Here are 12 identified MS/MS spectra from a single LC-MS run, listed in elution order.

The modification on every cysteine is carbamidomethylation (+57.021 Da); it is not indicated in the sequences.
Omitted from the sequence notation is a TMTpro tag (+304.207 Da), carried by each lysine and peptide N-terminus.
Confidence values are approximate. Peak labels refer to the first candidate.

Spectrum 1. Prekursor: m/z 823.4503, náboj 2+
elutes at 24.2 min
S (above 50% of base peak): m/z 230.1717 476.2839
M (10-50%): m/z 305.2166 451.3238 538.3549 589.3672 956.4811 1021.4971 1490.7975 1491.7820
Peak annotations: 305.2166 [whole tag], 451.3238 [y(1)+], 476.2839 [b(2)+], 538.3549 [y(2)+], 589.3672 [b(3)+], 956.4811 [y(6)+]
Plausible peptides:
  GNLTSEDSSK - 0.99
Error: +2.7 ppm; Explained intensity: 51%; Bond coverage: 5 of 9

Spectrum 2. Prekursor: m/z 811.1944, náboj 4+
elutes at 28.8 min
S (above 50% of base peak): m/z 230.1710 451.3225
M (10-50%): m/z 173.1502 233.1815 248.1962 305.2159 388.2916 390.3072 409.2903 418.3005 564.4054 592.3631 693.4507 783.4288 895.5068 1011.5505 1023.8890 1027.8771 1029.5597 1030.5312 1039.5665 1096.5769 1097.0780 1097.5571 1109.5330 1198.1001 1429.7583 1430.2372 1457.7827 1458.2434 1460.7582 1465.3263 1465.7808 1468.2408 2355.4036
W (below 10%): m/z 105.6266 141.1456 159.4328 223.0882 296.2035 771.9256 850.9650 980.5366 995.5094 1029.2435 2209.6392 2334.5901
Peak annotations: 305.2159 [whole tag], 390.3072 [a(1)+], 418.3005 [b(1)+], 451.3225 [y(1)+], 564.4054 [y(2)+], 592.3631 [b(3)+], 693.4507 [y(3)+], 850.9650 [y(9)++], 895.5068 [y(5)+], 1109.5330 [b(8)+]
Plausible peptides:
  LSSGSEEDKKEEDSDEIK - 0.90
Error: +4.0 ppm; Explained intensity: 30%; Bond coverage: 8 of 17

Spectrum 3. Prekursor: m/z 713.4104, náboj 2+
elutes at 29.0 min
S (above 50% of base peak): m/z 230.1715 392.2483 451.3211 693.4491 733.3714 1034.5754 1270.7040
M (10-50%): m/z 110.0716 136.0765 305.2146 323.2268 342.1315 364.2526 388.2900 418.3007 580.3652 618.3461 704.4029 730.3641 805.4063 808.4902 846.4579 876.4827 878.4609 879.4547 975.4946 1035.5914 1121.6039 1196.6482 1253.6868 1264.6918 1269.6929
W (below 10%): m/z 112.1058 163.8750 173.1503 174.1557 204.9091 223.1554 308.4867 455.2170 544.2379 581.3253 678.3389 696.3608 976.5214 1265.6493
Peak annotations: 305.2146 [whole tag], 342.1315 [int. PED], 364.2526 [a(1)+], 392.2483 [b(1)+], 451.3211 [y(1)+], 455.2170 [int. PEDL], 580.3652 [y(2)+], 618.3461 [b(3)+], 693.4491 [y(3)+], 704.4029 [parent-H2O++], 733.3714 [b(4)+], 846.4579 [b(5)+], 975.4946 [b(6)+], 1034.5754 [y(6)+]
Plausible peptides:
  SPEDLEK - 0.98
Error: +3.8 ppm; Explained intensity: 53%; Bond coverage: 5 of 6

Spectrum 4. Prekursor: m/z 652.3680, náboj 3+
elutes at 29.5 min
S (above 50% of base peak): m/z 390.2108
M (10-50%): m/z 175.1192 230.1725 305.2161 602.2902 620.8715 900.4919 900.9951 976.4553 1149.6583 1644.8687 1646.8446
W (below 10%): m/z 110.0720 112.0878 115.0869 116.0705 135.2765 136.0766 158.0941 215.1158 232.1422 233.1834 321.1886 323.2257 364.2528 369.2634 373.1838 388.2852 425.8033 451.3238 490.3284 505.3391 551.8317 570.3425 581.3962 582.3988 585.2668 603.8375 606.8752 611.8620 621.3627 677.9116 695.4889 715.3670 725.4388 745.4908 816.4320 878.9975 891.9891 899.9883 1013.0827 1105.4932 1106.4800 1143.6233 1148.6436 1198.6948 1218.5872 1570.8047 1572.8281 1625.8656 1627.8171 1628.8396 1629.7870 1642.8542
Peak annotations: 112.0878 [imm R-NH3], 158.0941 [y(1)-NH3+], 175.1192 [y(1)+], 215.1158 [y(2)-NH3+], 232.1422 [y(2)+], 305.2161 [whole tag], 369.2634 [b(1)++], 373.1838 [y(4)-NH3+], 390.2108 [y(4)+], 425.8033 [b(2)++], 490.3284 [b(3)++], 570.3425 [b(4)++], 585.2668 [y(6)-NH3+], 602.2902 [y(6)+], 611.8620 [b(5)-H2O++], 620.8715 [b(5)++], 715.3670 [y(7)+], 816.4320 [y(8)+], 976.4553 [y(9)+], 1105.4932 [y(10)+], 1218.5872 [y(11)+]
Plausible peptides:
  KLECTLPDGTGR - 0.99
Error: +1.0 ppm; Explained intensity: 44%; Bond coverage: 9 of 11

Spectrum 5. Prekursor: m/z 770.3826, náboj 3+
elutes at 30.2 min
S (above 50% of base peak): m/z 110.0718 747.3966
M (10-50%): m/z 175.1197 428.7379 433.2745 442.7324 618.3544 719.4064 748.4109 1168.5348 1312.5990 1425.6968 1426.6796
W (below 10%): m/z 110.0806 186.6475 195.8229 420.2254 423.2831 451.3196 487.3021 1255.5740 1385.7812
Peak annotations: 110.0718 [imm H], 175.1197 [y(1)+], 433.2745 [b(1)+], 442.7324 [b(5)++], 487.3021 [y(4)+], 618.3544 [b(3)+], 719.4064 [a(4)+], 747.3966 [b(4)+], 1168.5348 [y(10)+], 1255.5740 [y(11)+], 1312.5990 [y(12)+], 1425.6968 [y(13)+]
Plausible peptides:
  QGQEHIGSSCSFAEQALR - 0.99
Error: +3.0 ppm; Explained intensity: 77%; Bond coverage: 9 of 17

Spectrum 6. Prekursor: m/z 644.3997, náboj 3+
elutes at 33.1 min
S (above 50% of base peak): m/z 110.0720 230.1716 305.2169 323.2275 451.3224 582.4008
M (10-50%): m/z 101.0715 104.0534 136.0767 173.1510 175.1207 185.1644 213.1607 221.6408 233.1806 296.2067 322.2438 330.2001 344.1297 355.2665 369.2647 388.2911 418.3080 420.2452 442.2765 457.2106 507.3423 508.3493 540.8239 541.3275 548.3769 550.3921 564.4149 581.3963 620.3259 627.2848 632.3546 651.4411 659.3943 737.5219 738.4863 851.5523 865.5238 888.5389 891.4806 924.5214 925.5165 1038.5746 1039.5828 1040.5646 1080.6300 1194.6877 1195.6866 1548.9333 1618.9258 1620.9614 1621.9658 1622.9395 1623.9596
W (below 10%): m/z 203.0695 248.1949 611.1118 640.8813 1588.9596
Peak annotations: 104.0534 [imm M], 305.2169 [whole tag], 344.1297 [int. PMD], 369.2647 [b(1)++], 451.3224 [y(1)+], 457.2106 [int. PMDL], 540.8239 [b(4)++], 541.3275 [b(4)++ M+1], 550.3921 [y(2)+], 640.8813 [b(6)++], 651.4411 [y(3)+], 737.5219 [b(1)+], 851.5523 [y(5)+], 1080.6300 [b(4)+], 1194.6877 [y(8)+], 1195.6866 [y(8)+ M+1]
Plausible peptides:
  KPMDLSTVK - 0.99
Error: +1.5 ppm; Explained intensity: 31%; Bond coverage: 5 of 8

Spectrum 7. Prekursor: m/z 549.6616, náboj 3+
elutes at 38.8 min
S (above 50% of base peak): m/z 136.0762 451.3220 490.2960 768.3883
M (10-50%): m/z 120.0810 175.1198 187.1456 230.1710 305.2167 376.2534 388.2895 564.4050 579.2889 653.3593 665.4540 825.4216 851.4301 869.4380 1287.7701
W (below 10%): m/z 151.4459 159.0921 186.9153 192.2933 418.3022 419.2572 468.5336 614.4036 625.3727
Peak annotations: 136.0762 [imm Y], 305.2167 [whole tag], 376.2534 [b(1)+], 451.3220 [y(1)+], 490.2960 [b(2)+], 564.4050 [y(2)+], 653.3593 [b(3)+], 665.4540 [y(3)+], 768.3883 [b(4)+], 851.4301 [b(5)-H2O+], 869.4380 [b(5)+]
Plausible peptides:
  ANYDTLTLK - 0.99
Error: +5.7 ppm; Explained intensity: 73%; Bond coverage: 8 of 8

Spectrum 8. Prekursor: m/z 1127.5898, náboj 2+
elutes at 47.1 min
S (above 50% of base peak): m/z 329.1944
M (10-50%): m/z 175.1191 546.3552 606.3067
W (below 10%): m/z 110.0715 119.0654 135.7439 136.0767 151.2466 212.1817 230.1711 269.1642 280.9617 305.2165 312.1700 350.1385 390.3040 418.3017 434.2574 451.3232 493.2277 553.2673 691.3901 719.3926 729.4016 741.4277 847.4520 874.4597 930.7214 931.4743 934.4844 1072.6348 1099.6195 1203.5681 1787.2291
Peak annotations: 136.0767 [imm Y], 175.1191 [y(1)+], 305.2165 [whole tag], 312.1700 [y(3)-NH3+], 329.1944 [y(3)+], 434.2574 [b(1)+], 493.2277 [int. TYDL], 606.3067 [b(3)+], 719.3926 [b(4)+], 741.4277 [y(7)+], 847.4520 [b(5)+], 934.4844 [b(6)+]
Plausible peptides:
  EGDIQSTVTYDLALDPGR - 0.90
Error: +8.9 ppm; Explained intensity: 68%; Bond coverage: 8 of 17

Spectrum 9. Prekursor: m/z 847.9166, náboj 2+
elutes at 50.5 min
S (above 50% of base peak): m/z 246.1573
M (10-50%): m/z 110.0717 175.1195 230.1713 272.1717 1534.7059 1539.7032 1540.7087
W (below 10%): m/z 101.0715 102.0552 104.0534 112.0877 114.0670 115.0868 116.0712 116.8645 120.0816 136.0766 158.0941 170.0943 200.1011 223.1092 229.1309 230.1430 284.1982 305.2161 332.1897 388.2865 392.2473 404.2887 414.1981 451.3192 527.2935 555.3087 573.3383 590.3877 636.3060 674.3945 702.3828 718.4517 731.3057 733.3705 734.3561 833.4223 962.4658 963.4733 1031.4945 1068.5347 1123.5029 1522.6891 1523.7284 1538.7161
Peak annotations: 102.0552 [imm E], 104.0534 [imm M], 112.0877 [imm R-NH3], 120.0816 [imm F], 136.0766 [imm Y], 158.0941 [y(1)-NH3+], 175.1195 [y(1)+], 229.1309 [y(2)-NH3+], 246.1573 [y(2)+], 305.2161 [whole tag], 392.2473 [b(1)+], 555.3087 [b(2)+], 573.3383 [y(5)+], 702.3828 [b(3)+], 733.3705 [y(6)+], 833.4223 [b(4)+], 962.4658 [b(5)+], 1123.5029 [y(9)-NH3+]
Plausible peptides:
  SYFMECLVDAR - 0.99
Error: +3.4 ppm; Explained intensity: 52%; Bond coverage: 8 of 10

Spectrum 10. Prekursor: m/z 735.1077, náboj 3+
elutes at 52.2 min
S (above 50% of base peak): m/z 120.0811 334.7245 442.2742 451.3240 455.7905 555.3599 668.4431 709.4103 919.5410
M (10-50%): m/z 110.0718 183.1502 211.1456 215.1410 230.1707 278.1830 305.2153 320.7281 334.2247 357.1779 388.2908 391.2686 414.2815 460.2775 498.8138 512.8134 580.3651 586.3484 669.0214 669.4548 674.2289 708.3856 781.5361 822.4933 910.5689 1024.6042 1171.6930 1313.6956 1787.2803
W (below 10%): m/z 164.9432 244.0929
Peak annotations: 110.0718 [imm H], 120.0811 [imm F], 183.1502 [int. IP-CO], 211.1456 [int. IP], 244.0929 [int. EN], 278.1830 [b(2)++], 305.2153 [whole tag], 334.7245 [b(3)++], 357.1779 [int. IEN], 391.2686 [b(4)++], 414.2815 [a(1)+], 442.2742 [b(1)+], 451.3240 [y(1)+], 455.7905 [b(5)++], 460.2775 [y(5)++], 512.8134 [b(6)++], 555.3599 [b(2)+], 580.3651 [y(2)+], 586.3484 [b(7)++], 668.4431 [b(3)+], 709.4103 [y(3)+], 781.5361 [b(4)+], 822.4933 [y(4)+], 910.5689 [b(5)+], 919.5410 [y(5)+], 1024.6042 [b(6)+], 1171.6930 [b(7)+]
Plausible peptides:
  HLIIENFIPLEEK - 0.99
Error: +4.7 ppm; Explained intensity: 86%; Bond coverage: 12 of 12

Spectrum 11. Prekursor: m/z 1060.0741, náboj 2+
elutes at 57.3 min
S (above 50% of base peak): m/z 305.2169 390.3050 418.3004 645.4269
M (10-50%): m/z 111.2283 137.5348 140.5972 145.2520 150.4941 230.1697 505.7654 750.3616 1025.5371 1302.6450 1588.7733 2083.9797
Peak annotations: 305.2169 [whole tag], 390.3050 [a(1)+], 418.3004 [b(1)+], 645.4269 [b(3)+], 1025.5371 [y(8)+], 1302.6450 [y(11)+], 1588.7733 [y(14)+]
Plausible peptides:
  LLNTAGGYPYSFWIGR - 0.90
Error: +5.4 ppm; Explained intensity: 58%; Bond coverage: 5 of 15

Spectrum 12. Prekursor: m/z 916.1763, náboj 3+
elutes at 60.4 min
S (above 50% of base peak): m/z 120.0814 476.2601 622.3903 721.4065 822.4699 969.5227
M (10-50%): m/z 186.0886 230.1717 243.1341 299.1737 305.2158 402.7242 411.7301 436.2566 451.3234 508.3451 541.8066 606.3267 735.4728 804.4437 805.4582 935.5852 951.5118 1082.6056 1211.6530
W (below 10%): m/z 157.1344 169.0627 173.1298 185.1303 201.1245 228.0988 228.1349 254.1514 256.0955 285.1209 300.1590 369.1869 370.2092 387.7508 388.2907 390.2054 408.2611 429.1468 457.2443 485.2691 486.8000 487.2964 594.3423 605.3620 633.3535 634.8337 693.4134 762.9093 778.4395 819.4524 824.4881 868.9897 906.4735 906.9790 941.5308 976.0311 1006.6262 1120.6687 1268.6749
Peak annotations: 120.0814 [imm F], 157.1344 [int. AL-CO], 173.1298 [int. VT-CO], 185.1303 [int. AL], 186.0886 [int. NA], 201.1245 [int. VT], 228.1349 [int. LN], 243.1341 [int. LE], 299.1737 [int. ALN], 300.1590 [int. LEG], 305.2158 [whole tag], 370.2092 [int. ALNA], 390.2054 [int. FLE], 408.2611 [a(1)+], 436.2566 [b(1)+], 451.3234 [y(1)+], 508.3451 [y(2)+], 594.3423 [a(2)+], 605.3620 [y(3)-NH3+], 622.3903 [y(3)+], 693.4134 [a(3)+], 721.4065 [b(3)+], 735.4728 [y(4)+], 804.4437 [b(4)-H2O+], 935.5852 [y(6)+], 941.5308 [a(5)+], 951.5118 [b(5)-H2O+], 969.5227 [b(5)+], 1006.6262 [y(7)+], 1082.6056 [b(6)+], 1120.6687 [y(8)+], 1211.6530 [b(7)+], 1268.6749 [b(8)+]
Plausible peptides:
  MWVTFLEGSSALNALSLNGK - 0.99
Error: +1.8 ppm; Explained intensity: 62%; Bond coverage: 13 of 19

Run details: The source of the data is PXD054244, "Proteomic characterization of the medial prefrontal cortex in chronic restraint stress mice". The sample analysed here came from Mus musculus. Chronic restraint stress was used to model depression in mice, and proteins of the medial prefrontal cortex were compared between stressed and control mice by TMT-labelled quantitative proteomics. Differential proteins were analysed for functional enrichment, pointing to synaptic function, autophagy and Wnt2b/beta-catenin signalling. The sample: material: medial prefrontal cortex. Digestion: trypsin. Which instrument? Orbitrap Fusion Lumos.